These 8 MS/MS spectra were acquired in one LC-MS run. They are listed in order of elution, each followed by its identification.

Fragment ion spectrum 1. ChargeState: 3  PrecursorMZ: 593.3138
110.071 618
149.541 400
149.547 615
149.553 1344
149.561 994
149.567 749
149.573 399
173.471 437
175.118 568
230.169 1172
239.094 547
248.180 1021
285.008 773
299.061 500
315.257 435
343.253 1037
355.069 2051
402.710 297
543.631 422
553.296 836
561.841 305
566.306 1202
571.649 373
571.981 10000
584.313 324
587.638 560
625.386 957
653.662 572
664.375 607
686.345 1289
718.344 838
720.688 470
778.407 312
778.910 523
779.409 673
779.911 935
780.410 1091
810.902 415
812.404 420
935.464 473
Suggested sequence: [TMT6plex]-LPANHPDRPQM[Oxidation]TR
Match probability: 0.90
Error: -3.4 ppm
Fragment annotation: 175.118 = y1, 402.710 = y6²⁺, 718.344 = y12²⁺, 343.253 = b1, 625.386 = b4, 584.313 = y5-CH4SO, 686.345 = y12-CH4SO²⁺, 315.257 = a1, 571.981 = parent-CH4SO³⁺, 587.638 = parent-NH3³⁺, 110.071 = immonium H, 230.169 = whole tag

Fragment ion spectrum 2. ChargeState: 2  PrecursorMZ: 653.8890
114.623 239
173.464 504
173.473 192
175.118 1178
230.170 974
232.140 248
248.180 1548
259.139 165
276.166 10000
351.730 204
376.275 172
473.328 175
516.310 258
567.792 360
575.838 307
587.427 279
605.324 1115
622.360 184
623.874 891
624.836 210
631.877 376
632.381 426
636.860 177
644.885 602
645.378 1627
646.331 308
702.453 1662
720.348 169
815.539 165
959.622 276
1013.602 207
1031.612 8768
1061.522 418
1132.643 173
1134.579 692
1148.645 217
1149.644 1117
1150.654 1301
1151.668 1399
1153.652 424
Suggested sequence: [TMT6plex]-K[TMT6plex]DITDTR
Match probability: 0.98
Error: -1.8 ppm
Fragment annotation: 175.118 = y1, 276.166 = y2, 605.324 = y5, 720.348 = y6, 587.427 = b1, 702.453 = b2, 815.539 = b3, 1031.612 = b5, 516.310 = b5²⁺, 259.139 = y2-NH3, 1013.602 = b5-H2O, 644.885 = parent-H2O²⁺, 645.378 = parent-NH3²⁺, 230.170 = whole tag

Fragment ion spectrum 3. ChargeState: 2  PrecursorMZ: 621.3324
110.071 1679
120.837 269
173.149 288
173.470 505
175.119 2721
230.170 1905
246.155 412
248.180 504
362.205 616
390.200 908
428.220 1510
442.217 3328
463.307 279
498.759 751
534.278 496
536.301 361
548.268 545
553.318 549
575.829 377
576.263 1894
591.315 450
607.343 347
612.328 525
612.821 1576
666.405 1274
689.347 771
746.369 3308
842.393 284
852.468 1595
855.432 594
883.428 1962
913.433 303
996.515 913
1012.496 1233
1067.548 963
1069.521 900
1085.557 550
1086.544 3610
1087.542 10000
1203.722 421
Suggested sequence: [TMT6plex]-C[Carbamidomethyl]GEIGHIAR
Match probability: 0.99
Error: -3.8 ppm
Fragment annotation: 175.119 = y1, 246.155 = y2, 553.318 = y5, 666.405 = y6, 852.468 = y8, 390.200 = b1, 576.263 = b3, 689.347 = b4, 746.369 = b5, 883.428 = b6, 442.217 = b6²⁺, 996.515 = b7, 498.759 = b7²⁺, 1067.548 = b8, 534.278 = b8²⁺, 362.205 = a1, 548.268 = a3, 855.432 = a6, 612.328 = parent-H2O²⁺, 612.821 = parent-NH3²⁺, 110.071 = immonium H, 230.170 = whole tag

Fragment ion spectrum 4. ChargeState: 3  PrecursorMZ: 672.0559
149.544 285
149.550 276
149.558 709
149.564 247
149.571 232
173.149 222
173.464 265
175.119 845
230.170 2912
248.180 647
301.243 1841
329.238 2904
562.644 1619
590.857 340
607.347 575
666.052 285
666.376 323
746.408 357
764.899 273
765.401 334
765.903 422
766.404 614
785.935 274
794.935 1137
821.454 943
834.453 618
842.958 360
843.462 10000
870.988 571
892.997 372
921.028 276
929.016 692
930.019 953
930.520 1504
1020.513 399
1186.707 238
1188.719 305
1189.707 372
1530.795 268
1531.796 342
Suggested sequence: [TMT6plex]-VPPNK[TMT6plex]GEMASTAVVR
Match probability: 0.99
Error: +0.6 ppm
Fragment annotation: 175.119 = y1, 834.453 = y8, 1020.513 = y10, 746.408 = y12²⁺, 794.935 = y13²⁺, 843.462 = y14²⁺, 562.644 = y14³⁺, 329.238 = b1, 590.857 = b7²⁺, 785.935 = b11²⁺, 821.454 = b12²⁺, 870.988 = b13²⁺, 301.243 = a1, 666.052 = parent-H2O³⁺, 666.376 = parent-NH3³⁺, 230.170 = whole tag

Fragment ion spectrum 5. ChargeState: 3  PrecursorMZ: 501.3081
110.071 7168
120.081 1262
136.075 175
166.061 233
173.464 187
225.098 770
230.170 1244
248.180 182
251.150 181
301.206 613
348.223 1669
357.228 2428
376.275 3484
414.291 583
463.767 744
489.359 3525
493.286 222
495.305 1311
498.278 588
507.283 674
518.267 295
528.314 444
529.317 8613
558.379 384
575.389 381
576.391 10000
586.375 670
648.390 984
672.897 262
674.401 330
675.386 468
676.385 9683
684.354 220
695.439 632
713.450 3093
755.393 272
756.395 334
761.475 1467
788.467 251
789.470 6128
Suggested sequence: [TMT6plex]-AIDFIHSIK[TMT6plex]
Match probability: 0.99
Error: -3.0 ppm
Fragment annotation: 376.275 = y1, 489.359 = y2, 576.391 = y3, 713.450 = y4, 357.228 = y4²⁺, 301.206 = b1, 414.291 = b2, 529.317 = b3, 676.385 = b4, 789.470 = b5, 463.767 = b6²⁺, 507.283 = b7²⁺, 558.379 = y3-H2O, 695.439 = y4-H2O, 348.223 = y4-H2O²⁺, 498.278 = b7-H2O²⁺, 648.390 = a4, 761.475 = a5, 495.305 = parent-H2O³⁺, 225.098 = internal-HS, 251.150 = internal-IH, 110.071 = immonium H, 120.081 = immonium F, 230.170 = whole tag

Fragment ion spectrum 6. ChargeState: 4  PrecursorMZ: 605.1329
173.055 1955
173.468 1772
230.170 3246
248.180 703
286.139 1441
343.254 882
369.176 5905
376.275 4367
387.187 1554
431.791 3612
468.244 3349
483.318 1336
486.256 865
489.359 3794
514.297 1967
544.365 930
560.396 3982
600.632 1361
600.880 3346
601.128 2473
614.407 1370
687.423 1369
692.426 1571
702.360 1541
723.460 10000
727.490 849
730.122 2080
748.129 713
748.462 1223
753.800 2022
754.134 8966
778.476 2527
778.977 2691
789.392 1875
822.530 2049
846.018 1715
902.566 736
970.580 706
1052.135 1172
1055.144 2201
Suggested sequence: [TMT6plex]-LASLLNELK[TMT6plex]DEK[TMT6plex]K[TMT6plex]
Match probability: 0.99
Error: -2.1 ppm
Fragment annotation: 376.275 = y1, 431.791 = y3²⁺, 483.318 = y6³⁺, 846.018 = y8²⁺, 902.566 = y9²⁺, 692.426 = y12³⁺, 343.254 = b1, 614.407 = b4, 727.490 = b5, 970.580 = b7, 778.476 = b10²⁺, 600.632 = parent-H2O⁴⁺, 600.880 = parent-NH3⁴⁺, 230.170 = whole tag, 601.128 = parent-NH3⁴⁺+i, 778.977 = b10²⁺+i

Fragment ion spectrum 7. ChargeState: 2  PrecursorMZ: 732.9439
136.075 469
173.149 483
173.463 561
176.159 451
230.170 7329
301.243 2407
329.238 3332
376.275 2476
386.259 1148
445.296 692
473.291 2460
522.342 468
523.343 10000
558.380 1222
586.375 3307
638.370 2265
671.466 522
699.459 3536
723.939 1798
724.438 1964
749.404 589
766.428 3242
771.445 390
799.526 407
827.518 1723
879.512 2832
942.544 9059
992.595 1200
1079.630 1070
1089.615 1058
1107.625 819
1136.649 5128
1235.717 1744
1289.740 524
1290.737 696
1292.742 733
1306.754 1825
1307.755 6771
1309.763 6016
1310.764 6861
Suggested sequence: [TMT6plex]-VGSLLQDFK[TMT6plex]
Match probability: 0.99
Error: -1.4 ppm
Fragment annotation: 376.275 = y1, 523.343 = y2, 638.370 = y3, 766.428 = y4, 879.512 = y5, 992.595 = y6, 1079.630 = y7, 1136.649 = y8, 329.238 = b1, 386.259 = b2, 473.291 = b3, 586.375 = b4, 699.459 = b5, 827.518 = b6, 942.544 = b7, 1089.615 = b8, 749.404 = y4-NH3, 301.243 = a1, 445.296 = a3, 558.380 = a4, 671.466 = a5, 799.526 = a6, 723.939 = parent-H2O²⁺, 230.170 = whole tag, 724.438 = parent-H2O²⁺+i

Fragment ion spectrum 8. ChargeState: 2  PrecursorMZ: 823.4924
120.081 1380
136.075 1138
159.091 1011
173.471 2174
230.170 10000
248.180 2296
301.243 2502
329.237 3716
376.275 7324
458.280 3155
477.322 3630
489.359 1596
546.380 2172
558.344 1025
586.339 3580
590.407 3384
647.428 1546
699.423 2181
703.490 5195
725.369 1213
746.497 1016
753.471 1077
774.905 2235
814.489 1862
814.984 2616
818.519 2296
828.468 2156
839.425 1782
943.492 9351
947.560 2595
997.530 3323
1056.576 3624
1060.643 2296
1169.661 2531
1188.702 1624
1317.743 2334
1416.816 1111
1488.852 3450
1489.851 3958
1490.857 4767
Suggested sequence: [TMT6plex]-VEQLEDILTK[TMT6plex]
Match probability: 0.99
Error: -0.1 ppm
Fragment annotation: 376.275 = y1, 477.322 = y2, 590.407 = y3, 703.490 = y4, 818.519 = y5, 947.560 = y6, 1060.643 = y7, 1188.702 = y8, 1317.743 = y9, 329.237 = b1, 458.280 = b2, 586.339 = b3, 699.423 = b4, 828.468 = b5, 943.492 = b6, 1056.576 = b7, 1169.661 = b8, 301.243 = a1, 558.344 = a3, 814.489 = parent-H2O²⁺, 814.984 = parent-NH3²⁺, 230.170 = whole tag

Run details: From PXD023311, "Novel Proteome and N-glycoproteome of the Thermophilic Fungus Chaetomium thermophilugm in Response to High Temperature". Species of origin: Thermochaetoides thermophila. Experimental condition: strain: CGMCC 3.17990; material: mycelium; medium: CCM medium; time: 3 days growth; temperature: 30, 50 and 55 °C mixed in one TMT set; fraction: 18. Protein cleavage by trypsin. Measured on Q Exactive Plus (HCD).